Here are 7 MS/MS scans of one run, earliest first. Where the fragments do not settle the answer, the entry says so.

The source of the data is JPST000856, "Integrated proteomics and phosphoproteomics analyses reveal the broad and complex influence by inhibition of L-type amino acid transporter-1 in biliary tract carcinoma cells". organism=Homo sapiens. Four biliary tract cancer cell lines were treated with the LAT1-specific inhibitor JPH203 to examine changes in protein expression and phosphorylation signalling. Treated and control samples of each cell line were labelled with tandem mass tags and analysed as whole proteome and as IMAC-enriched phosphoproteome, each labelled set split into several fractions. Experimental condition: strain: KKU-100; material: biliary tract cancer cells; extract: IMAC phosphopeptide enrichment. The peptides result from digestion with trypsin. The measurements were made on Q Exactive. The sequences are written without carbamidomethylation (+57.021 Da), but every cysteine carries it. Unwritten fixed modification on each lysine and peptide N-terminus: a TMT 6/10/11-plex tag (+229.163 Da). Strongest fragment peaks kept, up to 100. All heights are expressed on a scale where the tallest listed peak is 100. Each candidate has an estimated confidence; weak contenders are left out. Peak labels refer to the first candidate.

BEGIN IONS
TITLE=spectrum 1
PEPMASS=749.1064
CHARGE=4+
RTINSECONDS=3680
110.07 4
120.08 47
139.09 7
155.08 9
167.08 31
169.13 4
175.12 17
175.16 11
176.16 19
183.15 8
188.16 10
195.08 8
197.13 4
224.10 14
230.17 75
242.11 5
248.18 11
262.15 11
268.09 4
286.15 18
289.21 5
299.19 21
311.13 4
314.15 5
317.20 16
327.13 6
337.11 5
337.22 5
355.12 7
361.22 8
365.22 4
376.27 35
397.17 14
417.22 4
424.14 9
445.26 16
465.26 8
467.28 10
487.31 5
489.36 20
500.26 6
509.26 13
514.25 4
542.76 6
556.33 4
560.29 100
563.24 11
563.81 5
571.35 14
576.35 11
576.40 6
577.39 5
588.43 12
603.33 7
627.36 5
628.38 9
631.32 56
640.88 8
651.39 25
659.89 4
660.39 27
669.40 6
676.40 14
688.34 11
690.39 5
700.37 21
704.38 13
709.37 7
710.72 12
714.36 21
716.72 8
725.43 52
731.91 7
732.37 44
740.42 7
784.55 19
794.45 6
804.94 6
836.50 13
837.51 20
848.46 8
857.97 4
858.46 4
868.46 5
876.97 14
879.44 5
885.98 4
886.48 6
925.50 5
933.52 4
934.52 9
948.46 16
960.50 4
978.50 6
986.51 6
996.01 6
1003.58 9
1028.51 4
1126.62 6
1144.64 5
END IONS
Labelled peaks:
* 175.12 = y1+
* 262.15 = y2+
* 361.22 = y3+
* 571.35 = y5+
* 628.38 = y6+
* 725.43 = y7+
* 317.20 = b1+
* 445.26 = b2+
* 560.29 = b3+
* 631.32 = b4+
* 732.37 = b5+
* 879.44 = b6+
* 794.45 = y8-H3PO4+
* 576.35 = y9-H3PO4++
* 640.88 = y10-H3PO4++
* 676.40 = y11-H3PO4++
* 740.42 = y12-H3PO4++
* 804.94 = y13-H3PO4++
* 848.46 = y14-H3PO4++
* 876.97 = y15-H3PO4++
* 925.50 = y16-H3PO4++
* 714.36 = b5-H2O+
* 948.46 = b7-H3PO4+
* 289.21 = a1+
* 603.33 = a4+
* 704.38 = a5+
* 155.08 = internal PG
* 224.10 = internal PGS-H2O
* 242.11 = internal PGS
* 365.22 = internal PGPI
* 487.31 = internal EK
* 120.08 = immonium F
* 230.17 = intact tag
Hits:
1. SQDATFS[Phospho]PGSEQAEKS[Phospho]PGPIVSR (prob. 0.99)

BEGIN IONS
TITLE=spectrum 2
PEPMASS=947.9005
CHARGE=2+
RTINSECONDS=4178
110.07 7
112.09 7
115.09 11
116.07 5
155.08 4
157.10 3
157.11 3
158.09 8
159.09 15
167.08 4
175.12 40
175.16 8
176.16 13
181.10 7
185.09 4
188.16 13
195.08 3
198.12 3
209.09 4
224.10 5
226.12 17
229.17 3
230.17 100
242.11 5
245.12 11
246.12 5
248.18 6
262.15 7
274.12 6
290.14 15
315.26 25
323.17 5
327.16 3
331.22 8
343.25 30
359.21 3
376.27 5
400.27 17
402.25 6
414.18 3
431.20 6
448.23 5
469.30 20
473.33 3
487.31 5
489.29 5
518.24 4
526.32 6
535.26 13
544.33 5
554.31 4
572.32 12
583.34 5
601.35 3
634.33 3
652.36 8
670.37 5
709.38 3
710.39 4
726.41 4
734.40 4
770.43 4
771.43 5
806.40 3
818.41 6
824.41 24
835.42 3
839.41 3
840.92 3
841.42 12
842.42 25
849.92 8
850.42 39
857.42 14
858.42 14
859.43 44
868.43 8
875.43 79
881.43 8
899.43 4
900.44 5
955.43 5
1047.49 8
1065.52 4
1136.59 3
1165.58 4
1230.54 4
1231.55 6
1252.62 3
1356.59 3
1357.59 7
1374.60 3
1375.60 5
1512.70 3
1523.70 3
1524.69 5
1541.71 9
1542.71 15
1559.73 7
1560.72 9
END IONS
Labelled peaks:
* 175.12 = y1+
* 262.15 = y2+
* 448.23 = y3+
* 535.26 = y4+
* 634.33 = y5+
* 343.25 = b1+
* 400.27 = b2+
* 487.31 = b3+
* 544.33 = b4+
* 601.35 = b5+
* 157.11 = y1-H2O+
* 158.09 = y1-NH3+
* 245.12 = y2-NH3+
* 431.20 = y3-NH3+
* 518.24 = y4-NH3+
* 857.42 = y8-H3PO4+
* 469.30 = b3-H2O+
* 526.32 = b4-H2O+
* 583.34 = b5-H2O+
* 670.37 = b6-H3PO4+
* 842.42 = b8-H3PO4+
* 899.43 = b9-H3PO4+
* 315.26 = a1+
* 112.09 = immonium R-NH3
* 159.09 = immonium W
* 230.17 = intact tag
* 858.42 = y8-H3PO4+ isotope
Hits:
1. LGSGGS[Phospho]GDGPS[Phospho]VSWSR (prob. 0.45)
2. LGS[Phospho]GGS[Phospho]GDGPSVSWSR (prob. 0.35)
3. LGS[Phospho]GGSGDGPS[Phospho]VSWSR (prob. 0.15)
Positional isomers that this scan does not fully resolve.

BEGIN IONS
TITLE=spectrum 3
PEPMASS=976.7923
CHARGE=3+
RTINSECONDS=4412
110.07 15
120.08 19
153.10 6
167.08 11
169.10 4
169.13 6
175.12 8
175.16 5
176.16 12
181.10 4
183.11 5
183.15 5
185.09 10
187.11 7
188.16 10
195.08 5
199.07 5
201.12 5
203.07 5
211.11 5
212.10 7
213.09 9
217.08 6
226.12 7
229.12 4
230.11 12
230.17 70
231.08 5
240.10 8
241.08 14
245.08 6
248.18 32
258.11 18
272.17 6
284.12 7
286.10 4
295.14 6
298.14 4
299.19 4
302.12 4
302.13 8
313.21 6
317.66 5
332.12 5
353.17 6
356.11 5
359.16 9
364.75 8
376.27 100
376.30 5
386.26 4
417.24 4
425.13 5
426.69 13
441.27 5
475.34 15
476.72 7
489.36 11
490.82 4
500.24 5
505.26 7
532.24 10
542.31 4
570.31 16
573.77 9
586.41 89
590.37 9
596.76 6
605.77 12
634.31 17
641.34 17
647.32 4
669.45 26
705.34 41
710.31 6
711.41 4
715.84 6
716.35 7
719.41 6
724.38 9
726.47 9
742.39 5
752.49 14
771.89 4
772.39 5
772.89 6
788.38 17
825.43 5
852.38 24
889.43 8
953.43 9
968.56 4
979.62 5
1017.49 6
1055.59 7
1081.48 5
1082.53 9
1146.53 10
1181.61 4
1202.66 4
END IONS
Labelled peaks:
* 376.27 = y1+
* 489.36 = y2+
* 586.41 = y3+
* 505.26 = b2+
* 634.31 = b3+
* 705.34 = b4+
* 852.38 = b5+
* 953.43 = b6+
* 1081.48 = b7+
* 669.45 = y4-H3PO4+
* 441.27 = b2-CH4SO+
* 570.31 = b3-CH4SO+
* 641.34 = b4-CH4SO+
* 788.38 = b5-CH4SO+
* 889.43 = b6-CH4SO+
* 1017.49 = b7-CH4SO+
* 1146.53 = b8-CH4SO+
* 284.12 = internal VSD-H2O
* 302.13 = internal VSD
* 359.16 = internal TQE
* 120.08 = immonium F
* 230.17 = intact tag
Hits:
1. M[Oxidation]QEAM[Oxidation]TQEVSDVFSDTTT[Phospho]PIK (prob. 0.80)
2. M[Oxidation]QEAM[Oxidation]TQEVSDVFS[Phospho]DTTTPIK (prob. 0.05)
Positional isomers that this scan does not fully resolve.

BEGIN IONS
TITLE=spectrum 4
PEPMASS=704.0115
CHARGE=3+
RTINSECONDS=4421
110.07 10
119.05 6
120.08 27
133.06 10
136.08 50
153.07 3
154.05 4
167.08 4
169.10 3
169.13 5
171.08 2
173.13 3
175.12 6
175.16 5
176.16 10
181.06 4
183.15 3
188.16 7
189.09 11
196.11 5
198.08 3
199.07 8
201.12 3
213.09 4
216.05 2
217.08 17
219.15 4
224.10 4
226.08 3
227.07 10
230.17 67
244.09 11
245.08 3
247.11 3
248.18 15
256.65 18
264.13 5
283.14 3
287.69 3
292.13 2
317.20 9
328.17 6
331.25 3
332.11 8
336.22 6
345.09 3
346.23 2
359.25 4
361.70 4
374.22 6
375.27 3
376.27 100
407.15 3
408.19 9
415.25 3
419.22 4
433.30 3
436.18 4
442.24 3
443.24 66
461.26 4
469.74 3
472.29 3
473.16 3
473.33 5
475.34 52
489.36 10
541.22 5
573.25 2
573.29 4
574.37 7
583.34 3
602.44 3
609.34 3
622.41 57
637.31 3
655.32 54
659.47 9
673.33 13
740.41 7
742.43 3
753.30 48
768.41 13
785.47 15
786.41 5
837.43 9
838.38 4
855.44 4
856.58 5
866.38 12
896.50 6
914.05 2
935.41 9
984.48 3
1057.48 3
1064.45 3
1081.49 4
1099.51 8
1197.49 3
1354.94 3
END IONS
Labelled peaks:
* 376.27 = y1+
* 475.34 = y2+
* 622.41 = y3+
* 785.47 = y4+
* 317.20 = b1+
* 374.22 = b2+
* 541.22 = b3+
* 753.30 = b5+
* 866.38 = b6+
* 1197.49 = b9+
* 359.25 = y1-NH3+
* 896.50 = y5-NH3+
* 443.24 = b3-H3PO4+
* 655.32 = b5-H3PO4+
* 768.41 = b6-H3PO4+
* 855.44 = b7-H3PO4+
* 935.41 = b7-H2O+
* 984.48 = b8-H3PO4+
* 1064.45 = b8-H2O+
* 1099.51 = b9-H3PO4+
* 346.23 = a2+
* 838.38 = a6+
* 173.13 = internal LS-CO
* 189.09 = internal SE-CO
* 199.07 = internal SE-H2O
* 201.12 = internal LS
* 213.09 = internal PD
* 217.08 = internal SE
* 227.07 = internal ED-H2O
* 244.09 = internal DQ
* 245.08 = internal ED
* 264.13 = internal QY-CO
* 292.13 = internal QY
* 332.11 = internal SED
* 407.15 = internal DQY
* 120.08 = immonium F
* 136.08 = immonium Y
* 230.17 = intact tag
Hits:
1. SGS[Phospho]PDLSEDQYFVK (prob. 0.99)

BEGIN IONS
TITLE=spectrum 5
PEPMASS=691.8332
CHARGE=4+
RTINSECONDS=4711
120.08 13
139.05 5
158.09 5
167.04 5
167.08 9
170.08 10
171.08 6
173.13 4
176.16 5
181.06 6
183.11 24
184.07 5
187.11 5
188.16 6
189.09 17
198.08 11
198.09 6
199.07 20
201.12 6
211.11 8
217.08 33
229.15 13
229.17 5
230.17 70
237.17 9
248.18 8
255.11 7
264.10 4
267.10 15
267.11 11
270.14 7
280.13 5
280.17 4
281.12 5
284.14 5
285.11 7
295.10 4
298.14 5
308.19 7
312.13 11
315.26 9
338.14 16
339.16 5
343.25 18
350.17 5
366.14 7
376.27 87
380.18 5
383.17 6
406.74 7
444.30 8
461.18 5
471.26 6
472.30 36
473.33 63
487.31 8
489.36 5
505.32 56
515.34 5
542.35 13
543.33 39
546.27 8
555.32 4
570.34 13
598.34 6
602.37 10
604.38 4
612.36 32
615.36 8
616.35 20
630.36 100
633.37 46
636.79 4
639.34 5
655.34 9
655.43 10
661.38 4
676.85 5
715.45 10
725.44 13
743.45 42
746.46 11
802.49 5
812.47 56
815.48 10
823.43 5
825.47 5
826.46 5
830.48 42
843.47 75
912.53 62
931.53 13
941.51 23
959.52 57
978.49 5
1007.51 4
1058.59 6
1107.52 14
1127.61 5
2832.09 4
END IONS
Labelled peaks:
* 376.27 = y1+
* 505.32 = y2+
* 633.37 = y3+
* 746.46 = y4+
* 343.25 = b1+
* 472.30 = b2+
* 543.33 = b3+
* 630.36 = b4+
* 743.45 = b5+
* 830.48 = b6+
* 959.52 = b7+
* 1058.59 = b8+
* 487.31 = y2-H2O+
* 615.36 = y3-H2O+
* 616.35 = y3-NH3+
* 308.19 = y3-H2O++
* 815.48 = y5-H3PO4+
* 912.53 = y6-H3PO4+
* 1107.52 = y7-NH3+
* 612.36 = b4-H2O+
* 725.44 = b5-H2O+
* 812.47 = b6-H2O+
* 941.51 = b7-H2O+
* 1127.61 = b9-H3PO4+
* 315.26 = a1+
* 444.30 = a2+
* 515.34 = a3+
* 602.37 = a4+
* 715.45 = a5+
* 802.49 = a6+
* 931.53 = a7+
* 173.13 = internal SL-CO
* 183.11 = internal SL-H2O
* 189.09 = internal SE-CO
* 199.07 = internal SE-H2O
* 201.12 = internal SL
* 217.08 = internal SE
* 230.17 = intact tag
Hits:
1. IEASLSEVS[Phospho]EAGASNPS[Phospho]LQEK (prob. 0.50)
2. IEASLSEVSEAGAS[Phospho]NPS[Phospho]LQEK (prob. 0.50)
Positional isomers that this scan does not fully resolve.

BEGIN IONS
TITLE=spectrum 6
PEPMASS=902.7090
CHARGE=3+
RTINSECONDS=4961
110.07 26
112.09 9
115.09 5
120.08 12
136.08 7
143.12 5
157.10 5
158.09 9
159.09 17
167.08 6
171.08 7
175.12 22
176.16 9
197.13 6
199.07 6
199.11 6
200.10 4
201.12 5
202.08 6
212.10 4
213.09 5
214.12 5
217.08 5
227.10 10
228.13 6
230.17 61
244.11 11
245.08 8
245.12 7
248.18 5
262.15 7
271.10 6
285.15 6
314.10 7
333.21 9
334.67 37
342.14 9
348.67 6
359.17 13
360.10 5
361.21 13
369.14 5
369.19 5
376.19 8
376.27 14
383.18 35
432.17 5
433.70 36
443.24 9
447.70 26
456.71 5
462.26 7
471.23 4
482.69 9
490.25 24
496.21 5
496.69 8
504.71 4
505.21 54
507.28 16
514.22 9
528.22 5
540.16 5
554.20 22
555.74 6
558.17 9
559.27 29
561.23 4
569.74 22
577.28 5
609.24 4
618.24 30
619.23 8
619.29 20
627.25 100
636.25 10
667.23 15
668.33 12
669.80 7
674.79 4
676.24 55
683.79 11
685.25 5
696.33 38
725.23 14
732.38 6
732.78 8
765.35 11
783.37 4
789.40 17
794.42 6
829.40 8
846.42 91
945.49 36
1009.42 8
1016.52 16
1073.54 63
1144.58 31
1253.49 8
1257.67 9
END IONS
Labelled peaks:
* 175.12 = y1+
* 262.15 = y2+
* 376.19 = y3+
* 619.29 = y5+
* 732.38 = y6+
* 789.40 = y7+
* 846.42 = y8+
* 945.49 = y9+
* 1016.52 = y10+
* 1073.54 = y11+
* 1144.58 = y12+
* 1257.67 = y13+
* 361.21 = b1+
* 490.25 = b2+
* 725.23 = b9++
* 158.09 = y1-NH3+
* 245.12 = y2-NH3+
* 359.17 = y3-NH3+
* 829.40 = y8-NH3+
* 559.27 = b3-H3PO4+
* 696.33 = b4-H3PO4+
* 348.67 = b4-H3PO4++
* 432.17 = b5-H3PO4++
* 496.69 = b6-H3PO4++
* 554.20 = b7-H3PO4++
* 676.24 = b9-H3PO4++
* 732.78 = b10-H3PO4++
* 333.21 = a1+
* 462.26 = a2+
* 157.10 = internal VG
* 200.10 = internal AGA
* 202.08 = internal NS
* 214.12 = internal VGG
* 217.08 = internal ED-CO
* 228.13 = internal GAV
* 244.11 = internal GW
* 245.08 = internal ED
* 285.15 = internal GAVG
* 360.10 = internal DED
* 471.23 = internal LGWN
* 110.07 = immonium H
* 112.09 = immonium R-NH3
* 159.09 = immonium W
* 230.17 = intact tag
Hits:
1. MES[Phospho]HS[Phospho]EDEDLAGAVGGLGWNSR (prob. 0.99)

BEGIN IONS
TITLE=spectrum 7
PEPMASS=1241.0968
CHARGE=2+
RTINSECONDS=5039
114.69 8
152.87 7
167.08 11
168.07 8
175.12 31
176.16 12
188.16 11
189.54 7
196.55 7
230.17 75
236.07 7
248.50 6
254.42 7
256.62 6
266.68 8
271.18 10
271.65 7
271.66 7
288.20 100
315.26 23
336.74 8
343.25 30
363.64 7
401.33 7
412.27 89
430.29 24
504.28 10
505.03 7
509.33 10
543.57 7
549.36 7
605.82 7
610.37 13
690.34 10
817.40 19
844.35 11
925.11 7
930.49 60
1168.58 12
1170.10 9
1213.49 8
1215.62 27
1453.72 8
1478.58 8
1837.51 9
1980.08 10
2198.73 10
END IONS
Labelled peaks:
* 175.12 = y1+
* 288.20 = y2+
* 504.28 = y4+
* 817.40 = y7+
* 930.49 = y8+
* 1215.62 = y11+
* 343.25 = b1+
* 271.18 = y2-NH3+
* 412.27 = b2-H3PO4+
* 509.33 = b3-H3PO4+
* 610.37 = b4-H3PO4+
* 690.34 = b4-H2O+
* 1168.58 = b9-H3PO4+
* 1453.72 = b12-H3PO4+
* 315.26 = a1+
* 230.17 = intact tag
Hits:
1. LS[Phospho]PTPSMQDGLDLPSETDLR (prob. 0.70)
2. LSPT[Phospho]PSMQDGLDLPSETDLR (prob. 0.25)
Positional isomers that this scan does not fully resolve.